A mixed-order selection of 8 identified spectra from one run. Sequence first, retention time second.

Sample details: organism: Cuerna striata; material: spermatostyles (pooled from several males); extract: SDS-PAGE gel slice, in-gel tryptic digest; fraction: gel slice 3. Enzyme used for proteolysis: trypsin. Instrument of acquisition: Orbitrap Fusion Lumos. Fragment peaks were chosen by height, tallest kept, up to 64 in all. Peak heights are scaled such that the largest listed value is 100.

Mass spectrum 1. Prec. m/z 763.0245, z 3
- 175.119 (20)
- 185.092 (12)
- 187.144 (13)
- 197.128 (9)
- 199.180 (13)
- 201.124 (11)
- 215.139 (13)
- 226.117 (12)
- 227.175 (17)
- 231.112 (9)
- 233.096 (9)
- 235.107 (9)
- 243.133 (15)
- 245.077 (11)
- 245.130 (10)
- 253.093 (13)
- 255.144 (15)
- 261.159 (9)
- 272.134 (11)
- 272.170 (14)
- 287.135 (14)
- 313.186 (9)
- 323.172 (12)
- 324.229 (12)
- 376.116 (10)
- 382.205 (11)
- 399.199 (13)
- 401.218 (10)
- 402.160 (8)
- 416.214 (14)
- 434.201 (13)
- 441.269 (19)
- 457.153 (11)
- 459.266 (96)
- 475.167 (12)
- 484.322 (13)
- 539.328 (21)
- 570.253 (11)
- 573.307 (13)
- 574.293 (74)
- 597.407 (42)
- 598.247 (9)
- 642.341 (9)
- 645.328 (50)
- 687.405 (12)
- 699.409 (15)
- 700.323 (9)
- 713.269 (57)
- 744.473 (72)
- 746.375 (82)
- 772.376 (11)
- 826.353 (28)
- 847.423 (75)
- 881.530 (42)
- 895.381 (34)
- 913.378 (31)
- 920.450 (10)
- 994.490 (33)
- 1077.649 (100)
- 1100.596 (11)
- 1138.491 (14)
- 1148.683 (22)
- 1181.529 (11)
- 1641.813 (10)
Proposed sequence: FSAQLLEMEDEFTTAN(+0.98)GLNR
Estimated confidence: 98%
Fragment ions:
- 175.119 (20) "y(1)"
- 185.092 (12) "?"
- 187.144 (13) "?"
- 197.128 (9) "?"
- 199.180 (13) "?"
- 201.124 (11) "?"
- 215.139 (13) "?"
- 226.117 (12) "?"
- 227.175 (17) "?"
- 231.112 (9) "?"
- 233.096 (9) "?"
- 235.107 (9) "b(2)"
- 243.133 (15) "?"
- 245.077 (11) "?"
- 245.130 (10) "?"
- 253.093 (13) "?"
- 255.144 (15) "?"
- 261.159 (9) "?"
- 272.134 (11) "y(2)-NH3"
- 272.170 (14) "?"
- 287.135 (14) "int SAQ"
- 313.186 (9) "int AQL"
- 323.172 (12) "y(6)^2"
- 324.229 (12) "?"
- 376.116 (10) "int MED"
- 382.205 (11) "?"
- 399.199 (13) "?"
- 401.218 (10) "?"
- 402.160 (8) "?"
- 416.214 (14) "?"
- 434.201 (13) "b(4)"
- 441.269 (19) "?"
- 457.153 (11) "?"
- 459.266 (96) "y(4)"
- 475.167 (12) "?"
- 484.322 (13) "?"
- 539.328 (21) "?"
- 570.253 (11) "?"
- 573.307 (13) "?"
- 574.293 (74) "y(5)"
- 597.407 (42) "?"
- 598.247 (9) "?"
- 642.341 (9) "?"
- 645.328 (50) "y(6)"
- 687.405 (12) "?"
- 699.409 (15) "?"
- 700.323 (9) "?"
- 713.269 (57) "?"
- 744.473 (72) "?"
- 746.375 (82) "y(7)"
- 772.376 (11) "?"
- 826.353 (28) "?"
- 847.423 (75) "y(8)"
- 881.530 (42) "?"
- 895.381 (34) "?"
- 913.378 (31) "?"
- 920.450 (10) "b(8)"
- 994.490 (33) "y(9)"
- 1077.649 (100) "?"
- 1100.596 (11) "?"
- 1138.491 (14) "?"
- 1148.683 (22) "?"
- 1181.529 (11) "?"
- 1641.813 (10) "?"
tR = 105.6 min

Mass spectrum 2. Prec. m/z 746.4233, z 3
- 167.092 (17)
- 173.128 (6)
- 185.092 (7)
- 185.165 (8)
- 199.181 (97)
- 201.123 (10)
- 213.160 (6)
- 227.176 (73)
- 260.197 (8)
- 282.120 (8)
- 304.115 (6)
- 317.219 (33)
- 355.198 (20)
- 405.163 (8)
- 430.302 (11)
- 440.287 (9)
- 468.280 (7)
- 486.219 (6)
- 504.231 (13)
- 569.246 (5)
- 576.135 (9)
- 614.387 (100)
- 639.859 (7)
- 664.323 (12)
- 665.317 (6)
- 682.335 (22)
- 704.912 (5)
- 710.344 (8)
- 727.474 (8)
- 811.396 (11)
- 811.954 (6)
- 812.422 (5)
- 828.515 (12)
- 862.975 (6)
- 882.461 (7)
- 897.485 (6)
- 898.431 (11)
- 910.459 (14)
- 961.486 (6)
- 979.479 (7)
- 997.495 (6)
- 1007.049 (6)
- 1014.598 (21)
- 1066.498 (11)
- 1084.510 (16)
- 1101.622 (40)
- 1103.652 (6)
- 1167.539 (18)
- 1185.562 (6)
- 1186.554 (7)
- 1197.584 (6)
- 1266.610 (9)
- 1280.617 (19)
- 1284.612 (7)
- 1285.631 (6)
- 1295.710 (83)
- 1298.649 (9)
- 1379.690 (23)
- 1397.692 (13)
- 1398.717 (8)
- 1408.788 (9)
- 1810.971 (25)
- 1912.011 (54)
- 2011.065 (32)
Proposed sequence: ILVTSTDVIH(+57.02)SWTIPSIGIK
Estimated confidence: 90%
Fragment ions:
- 167.092 (17) "?"
- 173.128 (6) "int VT-CO"
- 185.092 (7) "int PS"
- 185.165 (8) "int LV-CO"
- 199.181 (97) "a(2)"
- 201.123 (10) "int VT"
- 213.160 (6) "int LV"
- 227.176 (73) "b(2)"
- 260.197 (8) "y(2)"
- 282.120 (8) "int H(+57.02)S"
- 304.115 (6) "int STD"
- 317.219 (33) "y(3)"
- 355.198 (20) "int PSIG"
- 405.163 (8) "int TSTD"
- 430.302 (11) "y(4)"
- 440.287 (9) "?"
- 468.280 (7) "int PSIGI"
- 486.219 (6) "?"
- 504.231 (13) "?"
- 569.246 (5) "int H(+57.02)SWT"
- 576.135 (9) "?"
- 614.387 (100) "y(6)"
- 639.859 (7) "?"
- 664.323 (12) "?"
- 665.317 (6) "?"
- 682.335 (22) "?"
- 704.912 (5) "y(12)^2"
- 710.344 (8) "?"
- 727.474 (8) "y(7)"
- 811.396 (11) "?"
- 811.954 (6) "y(14)^2"
- 812.422 (5) "?"
- 828.515 (12) "y(8)"
- 862.975 (6) "?"
- 882.461 (7) "?"
- 897.485 (6) "y(16)-NH3^2"
- 898.431 (11) "?"
- 910.459 (14) "?"
- 961.486 (6) "?"
- 979.479 (7) "?"
- 997.495 (6) "?"
- 1007.049 (6) "?"
- 1014.598 (21) "y(9)"
- 1066.498 (11) "?"
- 1084.510 (16) "?"
- 1101.622 (40) "y(10)"
- 1103.652 (6) "?"
- 1167.539 (18) "?"
- 1185.562 (6) "?"
- 1186.554 (7) "?"
- 1197.584 (6) "?"
- 1266.610 (9) "?"
- 1280.617 (19) "?"
- 1284.612 (7) "?"
- 1285.631 (6) "?"
- 1295.710 (83) "y(11)"
- 1298.649 (9) "?"
- 1379.690 (23) "?"
- 1397.692 (13) "?"
- 1398.717 (8) "?"
- 1408.788 (9) "y(12)"
- 1810.971 (25) "y(16)"
- 1912.011 (54) "y(17)"
- 2011.065 (32) "y(18)"
tR = 101.5 min

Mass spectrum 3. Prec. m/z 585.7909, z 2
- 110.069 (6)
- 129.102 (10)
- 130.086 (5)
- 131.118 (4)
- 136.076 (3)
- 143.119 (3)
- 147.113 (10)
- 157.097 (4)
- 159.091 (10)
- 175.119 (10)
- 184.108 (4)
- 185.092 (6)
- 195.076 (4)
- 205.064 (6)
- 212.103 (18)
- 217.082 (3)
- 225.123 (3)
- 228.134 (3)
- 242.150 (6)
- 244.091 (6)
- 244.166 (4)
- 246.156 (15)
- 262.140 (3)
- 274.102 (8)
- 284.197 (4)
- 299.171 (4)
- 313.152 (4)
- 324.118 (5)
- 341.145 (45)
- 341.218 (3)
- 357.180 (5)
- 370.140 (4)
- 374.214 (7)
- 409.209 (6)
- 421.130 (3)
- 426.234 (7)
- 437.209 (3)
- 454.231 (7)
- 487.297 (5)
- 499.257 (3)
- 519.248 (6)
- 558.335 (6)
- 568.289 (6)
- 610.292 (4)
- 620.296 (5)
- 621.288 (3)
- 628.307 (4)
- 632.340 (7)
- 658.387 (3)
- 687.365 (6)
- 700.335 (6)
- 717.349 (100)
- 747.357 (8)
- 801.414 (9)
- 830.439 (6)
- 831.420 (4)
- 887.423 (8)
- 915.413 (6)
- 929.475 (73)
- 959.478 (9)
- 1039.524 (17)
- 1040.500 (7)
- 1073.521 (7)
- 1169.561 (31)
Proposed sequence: PNEIPSATDAR
Estimated confidence: 99%
Fragment ions:
- 110.069 (6) "?"
- 129.102 (10) "?"
- 130.086 (5) "?"
- 131.118 (4) "?"
- 136.076 (3) "?"
- 143.119 (3) "?"
- 147.113 (10) "?"
- 157.097 (4) "int PS-CO"
- 159.091 (10) "?"
- 175.119 (10) "y(1)"
- 184.108 (4) "a(2)"
- 185.092 (6) "int PS"
- 195.076 (4) "b(2)-NH3"
- 205.064 (6) "?"
- 212.103 (18) "b(2)"
- 217.082 (3) "int TD"
- 225.123 (3) "?"
- 228.134 (3) "?"
- 242.150 (6) "?"
- 244.091 (6) "int NE"
- 244.166 (4) "?"
- 246.156 (15) "y(2)"
- 262.140 (3) "?"
- 274.102 (8) "?"
- 284.197 (4) "?"
- 299.171 (4) "?"
- 313.152 (4) "a(3)"
- 324.118 (5) "b(3)-NH3"
- 341.145 (45) "b(3)"
- 341.218 (3) "?"
- 357.180 (5) "?"
- 370.140 (4) "?"
- 374.214 (7) "?"
- 409.209 (6) "?"
- 421.130 (3) "?"
- 426.234 (7) "a(4)"
- 437.209 (3) "?"
- 454.231 (7) "b(4)"
- 487.297 (5) "?"
- 499.257 (3) "?"
- 519.248 (6) "?"
- 558.335 (6) "?"
- 568.289 (6) "?"
- 610.292 (4) "?"
- 620.296 (5) "y(6)"
- 621.288 (3) "b(6)-NH3"
- 628.307 (4) "?"
- 632.340 (7) "?"
- 658.387 (3) "?"
- 687.365 (6) "?"
- 700.335 (6) "?"
- 717.349 (100) "y(7)"
- 747.357 (8) "?"
- 801.414 (9) "?"
- 830.439 (6) "y(8)"
- 831.420 (4) "?"
- 887.423 (8) "?"
- 915.413 (6) "?"
- 929.475 (73) "?"
- 959.478 (9) "y(9)"
- 1039.524 (17) "?"
- 1040.500 (7) "?"
- 1073.521 (7) "y(10)"
- 1169.561 (31) "?"
tR = 42.5 min

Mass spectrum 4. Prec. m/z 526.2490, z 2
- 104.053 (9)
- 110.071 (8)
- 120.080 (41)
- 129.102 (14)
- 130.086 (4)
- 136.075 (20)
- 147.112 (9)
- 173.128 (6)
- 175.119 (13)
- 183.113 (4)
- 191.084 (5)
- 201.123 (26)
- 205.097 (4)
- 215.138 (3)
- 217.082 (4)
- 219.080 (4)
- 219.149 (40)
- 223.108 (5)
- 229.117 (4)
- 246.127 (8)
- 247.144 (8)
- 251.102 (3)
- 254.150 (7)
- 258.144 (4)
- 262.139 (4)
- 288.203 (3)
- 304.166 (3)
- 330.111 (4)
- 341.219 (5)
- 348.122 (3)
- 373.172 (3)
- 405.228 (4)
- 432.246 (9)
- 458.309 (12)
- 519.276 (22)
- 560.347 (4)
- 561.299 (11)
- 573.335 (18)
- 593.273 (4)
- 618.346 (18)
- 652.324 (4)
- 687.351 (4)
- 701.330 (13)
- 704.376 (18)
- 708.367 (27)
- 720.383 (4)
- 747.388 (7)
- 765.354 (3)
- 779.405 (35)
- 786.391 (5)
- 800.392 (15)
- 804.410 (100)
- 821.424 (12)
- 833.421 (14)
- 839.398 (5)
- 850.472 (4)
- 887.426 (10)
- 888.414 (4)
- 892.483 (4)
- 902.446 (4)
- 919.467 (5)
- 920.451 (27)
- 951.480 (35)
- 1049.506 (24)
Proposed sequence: MSEMN(+0.98)GILR
Estimated confidence: 99%
Fragment ions:
- 104.053 (9) "imm(M)"
- 110.071 (8) "?"
- 120.080 (41) "?"
- 129.102 (14) "?"
- 130.086 (4) "?"
- 136.075 (20) "?"
- 147.112 (9) "?"
- 173.128 (6) "?"
- 175.119 (13) "y(1)"
- 183.113 (4) "?"
- 191.084 (5) "a(2)"
- 201.123 (26) "?"
- 205.097 (4) "?"
- 215.138 (3) "?"
- 217.082 (4) "?"
- 219.080 (4) "b(2)"
- 219.149 (40) "?"
- 223.108 (5) "?"
- 229.117 (4) "?"
- 246.127 (8) "?"
- 247.144 (8) "?"
- 251.102 (3) "?"
- 254.150 (7) "?"
- 258.144 (4) "?"
- 262.139 (4) "?"
- 288.203 (3) "y(2)"
- 304.166 (3) "?"
- 330.111 (4) "b(3)-H2O"
- 341.219 (5) "?"
- 348.122 (3) "b(3)"
- 373.172 (3) "?"
- 405.228 (4) "?"
- 432.246 (9) "?"
- 458.309 (12) "y(4)"
- 519.276 (22) "?"
- 560.347 (4) "?"
- 561.299 (11) "?"
- 573.335 (18) "y(5)"
- 593.273 (4) "?"
- 618.346 (18) "?"
- 652.324 (4) "?"
- 687.351 (4) "y(6)-NH3"
- 701.330 (13) "?"
- 704.376 (18) "y(6)"
- 708.367 (27) "?"
- 720.383 (4) "?"
- 747.388 (7) "?"
- 765.354 (3) "?"
- 779.405 (35) "?"
- 786.391 (5) "?"
- 800.392 (15) "?"
- 804.410 (100) "?"
- 821.424 (12) "?"
- 833.421 (14) "y(7)"
- 839.398 (5) "?"
- 850.472 (4) "?"
- 887.426 (10) "?"
- 888.414 (4) "?"
- 892.483 (4) "?"
- 902.446 (4) "y(8)-H2O"
- 919.467 (5) "?"
- 920.451 (27) "y(8)"
- 951.480 (35) "?"
- 1049.506 (24) "?"
tR = 62.4 min

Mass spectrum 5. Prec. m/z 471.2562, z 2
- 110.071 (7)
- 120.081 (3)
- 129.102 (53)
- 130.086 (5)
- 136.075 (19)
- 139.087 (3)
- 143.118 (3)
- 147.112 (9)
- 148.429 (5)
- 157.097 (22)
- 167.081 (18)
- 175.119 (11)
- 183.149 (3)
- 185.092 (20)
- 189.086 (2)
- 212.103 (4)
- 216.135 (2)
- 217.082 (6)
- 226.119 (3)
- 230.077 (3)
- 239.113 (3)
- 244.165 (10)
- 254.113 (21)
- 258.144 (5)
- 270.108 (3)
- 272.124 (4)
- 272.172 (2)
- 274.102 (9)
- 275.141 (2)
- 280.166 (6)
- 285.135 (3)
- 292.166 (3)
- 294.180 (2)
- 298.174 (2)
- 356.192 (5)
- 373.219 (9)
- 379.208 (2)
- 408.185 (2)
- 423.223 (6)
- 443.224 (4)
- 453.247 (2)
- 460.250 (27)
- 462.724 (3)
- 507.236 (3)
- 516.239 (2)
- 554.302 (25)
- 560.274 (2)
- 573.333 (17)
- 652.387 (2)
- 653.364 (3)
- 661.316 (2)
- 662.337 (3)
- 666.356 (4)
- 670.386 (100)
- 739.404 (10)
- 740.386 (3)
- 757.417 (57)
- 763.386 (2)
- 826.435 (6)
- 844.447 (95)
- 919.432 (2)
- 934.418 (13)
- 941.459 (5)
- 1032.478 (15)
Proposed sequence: PSSPLSPTR
Estimated confidence: 99%
Fragment ions:
- 110.071 (7) "?"
- 120.081 (3) "?"
- 129.102 (53) "?"
- 130.086 (5) "?"
- 136.075 (19) "?"
- 139.087 (3) "?"
- 143.118 (3) "?"
- 147.112 (9) "?"
- 148.429 (5) "?"
- 157.097 (22) "a(2)"
- 167.081 (18) "b(2)-H2O"
- 175.119 (11) "y(1)"
- 183.149 (3) "?"
- 185.092 (20) "b(2)"
- 189.086 (2) "?"
- 212.103 (4) "?"
- 216.135 (2) "?"
- 217.082 (6) "?"
- 226.119 (3) "?"
- 230.077 (3) "?"
- 239.113 (3) "?"
- 244.165 (10) "?"
- 254.113 (21) "b(3)-H2O"
- 258.144 (5) "?"
- 270.108 (3) "?"
- 272.124 (4) "b(3)"
- 272.172 (2) "?"
- 274.102 (9) "?"
- 275.141 (2) "?"
- 280.166 (6) "int SPL-H2O"
- 285.135 (3) "?"
- 292.166 (3) "?"
- 294.180 (2) "?"
- 298.174 (2) "int SPL"
- 356.192 (5) "y(3)-NH3"
- 373.219 (9) "y(3)"
- 379.208 (2) "y(7)^2"
- 408.185 (2) "?"
- 423.223 (6) "?"
- 443.224 (4) "y(4)-NH3"
- 453.247 (2) "?"
- 460.250 (27) "y(4)"
- 462.724 (3) "?"
- 507.236 (3) "?"
- 516.239 (2) "?"
- 554.302 (25) "?"
- 560.274 (2) "?"
- 573.333 (17) "y(5)"
- 652.387 (2) "?"
- 653.364 (3) "y(6)-NH3"
- 661.316 (2) "?"
- 662.337 (3) "?"
- 666.356 (4) "?"
- 670.386 (100) "y(6)"
- 739.404 (10) "y(7)-H2O"
- 740.386 (3) "y(7)-NH3"
- 757.417 (57) "y(7)"
- 763.386 (2) "?"
- 826.435 (6) "y(8)-H2O"
- 844.447 (95) "y(8)"
- 919.432 (2) "?"
- 934.418 (13) "?"
- 941.459 (5) "?"
- 1032.478 (15) "?"
tR = 39.2 min

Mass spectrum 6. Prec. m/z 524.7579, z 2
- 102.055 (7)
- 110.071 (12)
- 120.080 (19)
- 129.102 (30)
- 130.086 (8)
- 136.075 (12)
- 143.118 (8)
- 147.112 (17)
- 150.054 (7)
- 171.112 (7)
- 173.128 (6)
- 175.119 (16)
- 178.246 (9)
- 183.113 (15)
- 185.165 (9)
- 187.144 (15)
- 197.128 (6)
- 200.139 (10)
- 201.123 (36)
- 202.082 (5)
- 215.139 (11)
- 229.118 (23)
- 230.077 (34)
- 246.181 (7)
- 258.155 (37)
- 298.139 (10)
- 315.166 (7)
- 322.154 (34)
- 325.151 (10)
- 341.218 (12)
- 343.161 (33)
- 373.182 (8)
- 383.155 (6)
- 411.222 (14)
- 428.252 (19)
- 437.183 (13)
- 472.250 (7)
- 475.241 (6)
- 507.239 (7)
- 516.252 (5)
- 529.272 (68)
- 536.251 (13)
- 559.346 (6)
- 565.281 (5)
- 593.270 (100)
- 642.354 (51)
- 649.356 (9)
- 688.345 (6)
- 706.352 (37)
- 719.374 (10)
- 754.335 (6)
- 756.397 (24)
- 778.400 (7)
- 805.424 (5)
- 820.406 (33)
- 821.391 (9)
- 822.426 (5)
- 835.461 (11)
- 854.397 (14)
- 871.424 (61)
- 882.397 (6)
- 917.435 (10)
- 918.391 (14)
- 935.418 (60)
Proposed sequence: LN(+0.98)NLGVDM(+15.99)R
Estimated confidence: 99%
Fragment ions:
- 102.055 (7) "?"
- 110.071 (12) "?"
- 120.080 (19) "?"
- 129.102 (30) "?"
- 130.086 (8) "?"
- 136.075 (12) "?"
- 143.118 (8) "?"
- 147.112 (17) "?"
- 150.054 (7) "?"
- 171.112 (7) "?"
- 173.128 (6) "?"
- 175.119 (16) "y(1)"
- 178.246 (9) "?"
- 183.113 (15) "?"
- 185.165 (9) "?"
- 187.144 (15) "?"
- 197.128 (6) "?"
- 200.139 (10) "?"
- 201.123 (36) "a(2)"
- 202.082 (5) "?"
- 215.139 (11) "?"
- 229.118 (23) "b(2)"
- 230.077 (34) "?"
- 246.181 (7) "?"
- 258.155 (37) "y(2)-CH4SO"
- 298.139 (10) "?"
- 315.166 (7) "a(3)"
- 322.154 (34) "y(2)"
- 325.151 (10) "b(3)-H2O"
- 341.218 (12) "?"
- 343.161 (33) "b(3)"
- 373.182 (8) "y(3)-CH4SO"
- 383.155 (6) "?"
- 411.222 (14) "?"
- 428.252 (19) "?"
- 437.183 (13) "y(3)"
- 472.250 (7) "y(4)-CH4SO"
- 475.241 (6) "?"
- 507.239 (7) "?"
- 516.252 (5) "precursor-NH3^2"
- 529.272 (68) "y(5)-CH4SO"
- 536.251 (13) "y(4)"
- 559.346 (6) "?"
- 565.281 (5) "?"
- 593.270 (100) "y(5)"
- 642.354 (51) "y(6)-CH4SO"
- 649.356 (9) "?"
- 688.345 (6) "y(6)-H2O"
- 706.352 (37) "y(6)"
- 719.374 (10) "?"
- 754.335 (6) "?"
- 756.397 (24) "y(7)-CH4SO"
- 778.400 (7) "?"
- 805.424 (5) "?"
- 820.406 (33) "y(7)"
- 821.391 (9) "?"
- 822.426 (5) "?"
- 835.461 (11) "?"
- 854.397 (14) "?"
- 871.424 (61) "y(8)-CH4SO"
- 882.397 (6) "?"
- 917.435 (10) "?"
- 918.391 (14) "y(8)-NH3"
- 935.418 (60) "y(8)"
tR = 62.6 min

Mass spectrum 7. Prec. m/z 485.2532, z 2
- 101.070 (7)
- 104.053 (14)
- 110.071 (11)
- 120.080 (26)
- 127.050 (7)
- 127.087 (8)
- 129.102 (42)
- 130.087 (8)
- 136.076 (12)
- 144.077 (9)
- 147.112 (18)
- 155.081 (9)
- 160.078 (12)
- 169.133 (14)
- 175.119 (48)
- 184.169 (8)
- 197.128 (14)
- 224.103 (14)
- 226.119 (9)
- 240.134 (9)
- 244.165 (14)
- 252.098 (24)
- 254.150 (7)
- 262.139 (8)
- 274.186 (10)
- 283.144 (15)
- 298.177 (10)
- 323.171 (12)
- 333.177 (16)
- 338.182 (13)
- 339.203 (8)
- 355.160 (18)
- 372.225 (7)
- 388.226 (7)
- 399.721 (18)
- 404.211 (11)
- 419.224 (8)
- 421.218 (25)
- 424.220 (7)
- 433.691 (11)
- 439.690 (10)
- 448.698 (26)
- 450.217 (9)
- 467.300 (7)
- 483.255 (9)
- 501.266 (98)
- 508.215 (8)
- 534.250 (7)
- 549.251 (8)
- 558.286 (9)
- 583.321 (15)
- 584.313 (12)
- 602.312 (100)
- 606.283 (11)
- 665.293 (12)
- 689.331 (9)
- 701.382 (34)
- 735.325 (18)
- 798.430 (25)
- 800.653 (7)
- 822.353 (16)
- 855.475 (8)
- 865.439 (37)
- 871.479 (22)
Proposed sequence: NGPVTPAADK
Estimated confidence: 99%
Fragment ions:
- 101.070 (7) "?"
- 104.053 (14) "?"
- 110.071 (11) "?"
- 120.080 (26) "?"
- 127.050 (7) "?"
- 127.087 (8) "?"
- 129.102 (42) "y(1)-H2O"
- 130.087 (8) "y(1)-NH3"
- 136.076 (12) "?"
- 144.077 (9) "a(2)"
- 147.112 (18) "y(1)"
- 155.081 (9) "?"
- 160.078 (12) "?"
- 169.133 (14) "?"
- 175.119 (48) "?"
- 184.169 (8) "?"
- 197.128 (14) "?"
- 224.103 (14) "?"
- 226.119 (9) "?"
- 240.134 (9) "int PAA"
- 244.165 (14) "?"
- 252.098 (24) "b(3)-NH3"
- 254.150 (7) "int GPV"
- 262.139 (8) "y(2)"
- 274.186 (10) "?"
- 283.144 (15) "?"
- 298.177 (10) "int PVT"
- 323.171 (12) "?"
- 333.177 (16) "y(3)"
- 338.182 (13) "?"
- 339.203 (8) "?"
- 355.160 (18) "int PAAD"
- 372.225 (7) "?"
- 388.226 (7) "?"
- 399.721 (18) "y(8)^2"
- 404.211 (11) "y(4)"
- 419.224 (8) "y(9)-H2O^2"
- 421.218 (25) "?"
- 424.220 (7) "?"
- 433.691 (11) "?"
- 439.690 (10) "?"
- 448.698 (26) "?"
- 450.217 (9) "?"
- 467.300 (7) "?"
- 483.255 (9) "y(5)-H2O"
- 501.266 (98) "y(5)"
- 508.215 (8) "?"
- 534.250 (7) "?"
- 549.251 (8) "?"
- 558.286 (9) "?"
- 583.321 (15) "?"
- 584.313 (12) "?"
- 602.312 (100) "y(6)"
- 606.283 (11) "?"
- 665.293 (12) "?"
- 689.331 (9) "?"
- 701.382 (34) "y(7)"
- 735.325 (18) "?"
- 798.430 (25) "y(8)"
- 800.653 (7) "?"
- 822.353 (16) "?"
- 855.475 (8) "?"
- 865.439 (37) "?"
- 871.479 (22) "?"
tR = 28.5 min

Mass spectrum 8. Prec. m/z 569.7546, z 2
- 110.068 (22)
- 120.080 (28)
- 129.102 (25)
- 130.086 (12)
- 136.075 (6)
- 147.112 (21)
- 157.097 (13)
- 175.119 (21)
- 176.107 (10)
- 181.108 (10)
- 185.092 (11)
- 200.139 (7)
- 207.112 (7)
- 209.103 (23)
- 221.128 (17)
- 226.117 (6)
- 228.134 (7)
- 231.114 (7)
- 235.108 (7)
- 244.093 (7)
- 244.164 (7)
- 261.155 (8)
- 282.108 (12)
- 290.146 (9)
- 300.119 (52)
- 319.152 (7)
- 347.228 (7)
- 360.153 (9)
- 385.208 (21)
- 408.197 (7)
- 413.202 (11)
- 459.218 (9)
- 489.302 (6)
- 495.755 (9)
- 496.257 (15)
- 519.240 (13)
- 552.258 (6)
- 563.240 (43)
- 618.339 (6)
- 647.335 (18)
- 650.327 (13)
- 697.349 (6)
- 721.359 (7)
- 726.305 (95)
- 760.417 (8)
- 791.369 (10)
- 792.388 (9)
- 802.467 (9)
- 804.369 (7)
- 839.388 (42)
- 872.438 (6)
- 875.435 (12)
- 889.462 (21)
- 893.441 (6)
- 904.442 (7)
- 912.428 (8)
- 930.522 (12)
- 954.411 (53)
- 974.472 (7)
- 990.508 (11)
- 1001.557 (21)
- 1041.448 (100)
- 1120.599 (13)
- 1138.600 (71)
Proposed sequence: PSDIYGSEDR
Estimated confidence: 99%
Fragment ions:
- 110.068 (22) "?"
- 120.080 (28) "?"
- 129.102 (25) "?"
- 130.086 (12) "?"
- 136.075 (6) "imm(Y)"
- 147.112 (21) "?"
- 157.097 (13) "a(2)"
- 175.119 (21) "y(1)"
- 176.107 (10) "?"
- 181.108 (10) "?"
- 185.092 (11) "b(2)"
- 200.139 (7) "?"
- 207.112 (7) "?"
- 209.103 (23) "?"
- 221.128 (17) "?"
- 226.117 (6) "?"
- 228.134 (7) "?"
- 231.114 (7) "?"
- 235.108 (7) "?"
- 244.093 (7) "?"
- 244.164 (7) "?"
- 261.155 (8) "?"
- 282.108 (12) "b(3)-H2O"
- 290.146 (9) "y(2)"
- 300.119 (52) "b(3)"
- 319.152 (7) "?"
- 347.228 (7) "?"
- 360.153 (9) "?"
- 385.208 (21) "a(4)"
- 408.197 (7) "?"
- 413.202 (11) "b(4)"
- 459.218 (9) "?"
- 489.302 (6) "?"
- 495.755 (9) "?"
- 496.257 (15) "?"
- 519.240 (13) "?"
- 552.258 (6) "?"
- 563.240 (43) "y(5)"
- 618.339 (6) "?"
- 647.335 (18) "?"
- 650.327 (13) "?"
- 697.349 (6) "?"
- 721.359 (7) "?"
- 726.305 (95) "y(6)"
- 760.417 (8) "?"
- 791.369 (10) "?"
- 792.388 (9) "?"
- 802.467 (9) "?"
- 804.369 (7) "?"
- 839.388 (42) "y(7)"
- 872.438 (6) "?"
- 875.435 (12) "?"
- 889.462 (21) "?"
- 893.441 (6) "?"
- 904.442 (7) "?"
- 912.428 (8) "?"
- 930.522 (12) "?"
- 954.411 (53) "y(8)"
- 974.472 (7) "?"
- 990.508 (11) "?"
- 1001.557 (21) "?"
- 1041.448 (100) "y(9)"
- 1120.599 (13) "?"
- 1138.600 (71) "?"
tR = 38.5 min